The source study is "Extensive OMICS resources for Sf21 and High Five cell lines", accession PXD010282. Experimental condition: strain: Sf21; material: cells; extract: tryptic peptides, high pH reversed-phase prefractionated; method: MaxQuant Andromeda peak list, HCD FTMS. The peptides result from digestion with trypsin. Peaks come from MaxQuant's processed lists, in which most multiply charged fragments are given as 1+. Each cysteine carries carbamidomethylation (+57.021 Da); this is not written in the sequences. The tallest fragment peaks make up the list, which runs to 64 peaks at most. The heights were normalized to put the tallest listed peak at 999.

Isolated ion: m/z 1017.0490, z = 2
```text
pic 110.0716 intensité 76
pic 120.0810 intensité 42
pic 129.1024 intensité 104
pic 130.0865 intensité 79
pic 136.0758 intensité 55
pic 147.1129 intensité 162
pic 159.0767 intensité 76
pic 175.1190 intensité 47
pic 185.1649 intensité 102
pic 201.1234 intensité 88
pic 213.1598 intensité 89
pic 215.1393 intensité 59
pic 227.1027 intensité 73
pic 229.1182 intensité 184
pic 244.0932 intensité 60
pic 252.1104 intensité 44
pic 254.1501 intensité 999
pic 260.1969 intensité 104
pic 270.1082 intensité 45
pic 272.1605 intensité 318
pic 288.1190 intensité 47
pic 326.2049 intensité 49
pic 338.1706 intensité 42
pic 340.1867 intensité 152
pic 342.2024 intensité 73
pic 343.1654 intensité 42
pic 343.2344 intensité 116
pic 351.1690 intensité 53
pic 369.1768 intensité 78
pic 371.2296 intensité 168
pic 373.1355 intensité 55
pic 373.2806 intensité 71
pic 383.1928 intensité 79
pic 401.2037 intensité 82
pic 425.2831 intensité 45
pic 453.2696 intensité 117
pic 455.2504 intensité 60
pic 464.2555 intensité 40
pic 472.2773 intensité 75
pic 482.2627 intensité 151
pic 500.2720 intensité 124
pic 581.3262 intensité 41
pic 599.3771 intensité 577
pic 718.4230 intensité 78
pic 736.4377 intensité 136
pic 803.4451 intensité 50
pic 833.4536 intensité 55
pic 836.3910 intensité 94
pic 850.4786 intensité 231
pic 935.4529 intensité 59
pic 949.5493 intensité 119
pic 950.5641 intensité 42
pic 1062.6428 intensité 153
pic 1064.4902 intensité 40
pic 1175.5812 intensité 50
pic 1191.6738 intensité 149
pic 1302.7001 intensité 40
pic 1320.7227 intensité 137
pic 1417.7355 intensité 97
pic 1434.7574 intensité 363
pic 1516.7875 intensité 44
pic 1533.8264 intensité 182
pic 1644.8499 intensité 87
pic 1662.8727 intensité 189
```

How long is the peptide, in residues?
18 residues in total.

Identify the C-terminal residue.
The residue is lysine (K).

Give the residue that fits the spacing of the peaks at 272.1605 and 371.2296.
It works out to 99.0691, which fits valine (V) (residue mass 99.0684).

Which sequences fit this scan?
GTLVEVNEELVNHPELLK
Confidence: 0.99
Lower-ranked matches: n/a

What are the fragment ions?
110.07: imm(H); 129.10: y1-H2O; 130.09: y1-NH3; 147.11: y1; 159.08: b2; 185.16: int(LV-CO); 201.12: int(VE-CO); 213.16: int(LV); 215.14: int(TL); 227.10: int(PE); 229.12: int(VE); 244.09: int(NE); 252.11: int(NH); 254.15: b3-H2O; 260.20: y2; 272.16: b3; 340.19: int(PEL); 342.20: int(LVE); 343.23: a4; 371.23: b4; 373.14: int(NEE); 373.28: y3; 453.27: int(PELL); 472.28: a5; 482.26: b5-H2O; 500.27: b5; 581.33: b6-H2O; 599.38: y5; 718.42: y6-H2O; 736.44: y6; 833.45: y7-NH3; 850.48: y7; 949.55: y8; 1191.67: y10; 1302.70: y11-H2O; 1320.72: y11; 1417.74: y12-NH3; 1434.76: y12; 1533.83: y13; 1644.85: y14-H2O; 1662.87: y14

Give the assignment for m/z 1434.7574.
m/z: 1434.7574 | Ion: y12 | Description: the last 12 residues (NEELVNHPELLK), charge 1+

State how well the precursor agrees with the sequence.
Taking 1017.0493 as the calculated m/z, the error equals -0.3 ppm.

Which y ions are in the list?
y1, y2, y3, y5, y6, y7, y8, y10, y11, y12, y13 and y14.

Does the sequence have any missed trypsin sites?
No.